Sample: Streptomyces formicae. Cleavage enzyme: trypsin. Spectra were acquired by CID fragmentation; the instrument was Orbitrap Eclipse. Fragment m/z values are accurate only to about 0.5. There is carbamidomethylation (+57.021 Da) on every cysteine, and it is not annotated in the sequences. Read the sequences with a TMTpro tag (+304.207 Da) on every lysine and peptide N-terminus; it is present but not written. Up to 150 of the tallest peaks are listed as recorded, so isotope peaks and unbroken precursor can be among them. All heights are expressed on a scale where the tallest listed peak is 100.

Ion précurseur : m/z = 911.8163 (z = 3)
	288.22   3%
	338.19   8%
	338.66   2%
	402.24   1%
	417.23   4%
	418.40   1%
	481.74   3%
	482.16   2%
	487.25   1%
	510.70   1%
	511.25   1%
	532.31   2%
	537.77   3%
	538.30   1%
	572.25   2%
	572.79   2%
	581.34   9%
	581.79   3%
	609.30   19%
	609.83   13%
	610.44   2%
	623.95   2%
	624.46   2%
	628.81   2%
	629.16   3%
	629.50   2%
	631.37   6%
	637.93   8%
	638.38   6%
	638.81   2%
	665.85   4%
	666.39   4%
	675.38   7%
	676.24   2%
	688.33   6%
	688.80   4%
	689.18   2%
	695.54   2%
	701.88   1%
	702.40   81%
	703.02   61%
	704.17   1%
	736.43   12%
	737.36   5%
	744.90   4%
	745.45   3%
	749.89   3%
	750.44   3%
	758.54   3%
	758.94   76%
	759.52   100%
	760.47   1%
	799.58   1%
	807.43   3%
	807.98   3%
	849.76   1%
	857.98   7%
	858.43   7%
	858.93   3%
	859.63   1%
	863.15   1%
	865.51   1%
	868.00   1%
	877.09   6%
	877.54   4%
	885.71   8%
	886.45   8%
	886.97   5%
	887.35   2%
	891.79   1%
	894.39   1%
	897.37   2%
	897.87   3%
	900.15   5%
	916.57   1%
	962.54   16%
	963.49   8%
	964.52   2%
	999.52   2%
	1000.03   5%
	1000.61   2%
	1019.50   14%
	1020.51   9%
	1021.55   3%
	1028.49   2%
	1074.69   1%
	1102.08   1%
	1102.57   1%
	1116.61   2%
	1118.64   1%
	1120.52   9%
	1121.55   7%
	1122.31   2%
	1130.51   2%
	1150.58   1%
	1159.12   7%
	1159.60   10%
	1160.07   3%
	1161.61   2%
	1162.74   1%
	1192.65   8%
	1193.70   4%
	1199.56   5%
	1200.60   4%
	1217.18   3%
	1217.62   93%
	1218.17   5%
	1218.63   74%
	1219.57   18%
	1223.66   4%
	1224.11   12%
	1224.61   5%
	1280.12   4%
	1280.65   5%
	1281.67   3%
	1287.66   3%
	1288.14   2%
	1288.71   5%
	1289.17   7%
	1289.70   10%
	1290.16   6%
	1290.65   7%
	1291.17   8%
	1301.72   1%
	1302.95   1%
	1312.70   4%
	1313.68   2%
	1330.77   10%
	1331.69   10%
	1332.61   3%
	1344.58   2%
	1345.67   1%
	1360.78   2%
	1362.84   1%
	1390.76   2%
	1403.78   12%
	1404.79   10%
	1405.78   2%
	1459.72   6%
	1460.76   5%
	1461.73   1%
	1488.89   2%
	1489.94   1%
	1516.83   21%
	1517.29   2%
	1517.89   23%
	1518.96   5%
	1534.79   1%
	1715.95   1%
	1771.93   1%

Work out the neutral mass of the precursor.
M = (m/z − 1.00728) × 3 = 2732.427 Da.

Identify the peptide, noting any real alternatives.
* RVDQLGTSLELPTGPEGFDEIR: 99%

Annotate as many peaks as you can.
1217.62: y11; 702.40: b10++; 758.94: b11++; 1516.83: b11; 609.30: y11++; 962.54: y8; 1019.50: y9; 1224.11: b20++; 736.43: y6; 1403.78: b10; 1159.60: b19++; 1331.69: y12 M+1; 1330.77: y12; 1404.79: b10 M+1; 1120.52: y10; 581.34: b8++; 1020.51: y9 M+1; 637.93: b9++; 338.19: b3++; 963.49: y8 M+1; 886.45: b14++; 1121.55: y10 M+1; 857.98: b13++; 675.38: b3; 1459.72: y13; 1460.76: y13 M+1; 737.36: y6 M+1; 1199.56: y11-H2O; 1280.12: b21++; 665.85: y12++; 417.23: y3; 1312.70: y12-H2O; 288.22: y2; 481.74: y8++; 807.43: b12++; 676.24: b3 M+1; 1313.68: y12-H2O M+1; 418.40: y3 M+1

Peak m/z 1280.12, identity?
At m/z 1280.12: b21++, corresponding to the first 21 residues (RVDQLGTSLELPTGPEGFDEI), charge 2+.

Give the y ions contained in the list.
y2, y3, y6, y8, y9, y10, y11, y12 and y13.

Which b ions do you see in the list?
b3, b8, b9, b10, b11, b12, b13, b14, b19, b20 and b21.